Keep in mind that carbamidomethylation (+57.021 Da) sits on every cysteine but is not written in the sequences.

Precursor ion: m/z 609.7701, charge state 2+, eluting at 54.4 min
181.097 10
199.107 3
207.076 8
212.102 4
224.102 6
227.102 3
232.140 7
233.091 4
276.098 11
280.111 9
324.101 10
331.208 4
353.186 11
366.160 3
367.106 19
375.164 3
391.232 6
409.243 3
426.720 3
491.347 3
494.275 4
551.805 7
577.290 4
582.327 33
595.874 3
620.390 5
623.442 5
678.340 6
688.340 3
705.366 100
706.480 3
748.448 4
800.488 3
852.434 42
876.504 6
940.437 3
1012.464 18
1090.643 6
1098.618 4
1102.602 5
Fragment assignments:
y2: 232.14
y3: 331.21
y4: 494.28
y6: 705.37
y6++: 353.19
y7: 852.43
y7++: 426.72
y8: 1012.46
b1: 207.08
b2: 367.11
y6-NH3: 688.34
int(PN): 212.10
int(PNY): 375.16
Candidate peptides:
1. [Carbamyl]-YCFPNYVGR [secure, 99%]
Chemical formula: C55H75N15O15S; Calculated mass: 1217.5288 Da; Mass error: -2.6 ppm; Backbone bonds with an ion: 6 of 8; Order not fixed by the main ion series: P4-N5, G8-R9

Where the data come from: The sample comes from Homo sapiens. Experimental condition: strain: BT-474; material: cultured breast cancer cells; extract: full proteome, hydrophilic strong anion exchange fractionation; fraction: 8. The protease used was trypsin. Tandem mass spectra were obtained by HCD.